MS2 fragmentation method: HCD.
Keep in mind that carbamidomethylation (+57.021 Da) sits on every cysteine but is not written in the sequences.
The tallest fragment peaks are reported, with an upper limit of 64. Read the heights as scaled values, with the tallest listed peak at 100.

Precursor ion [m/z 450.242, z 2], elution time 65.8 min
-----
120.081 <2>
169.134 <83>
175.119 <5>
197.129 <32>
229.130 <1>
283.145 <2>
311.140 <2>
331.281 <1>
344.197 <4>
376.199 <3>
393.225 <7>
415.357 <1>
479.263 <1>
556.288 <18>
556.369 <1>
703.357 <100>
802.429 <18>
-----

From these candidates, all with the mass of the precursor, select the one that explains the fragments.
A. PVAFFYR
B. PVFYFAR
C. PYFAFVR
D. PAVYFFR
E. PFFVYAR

B; PVFYFAR. Matched b and y ions per candidate: 4 for A, 7 for B, 2 for C, 2 for D and 2 for E.

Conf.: 0.99
Identified fragments: 175.119 -> y1; 393.225 -> y3; 556.288 -> y4; 703.357 -> y5; 802.429 -> y6; 197.129 -> b2; 344.197 -> b3; 229.130 -> y2-NH3; 376.199 -> y3-NH3; 169.134 -> a2; 283.145 -> FY-CO internal; 311.140 -> FY internal; 120.081 -> imm(F)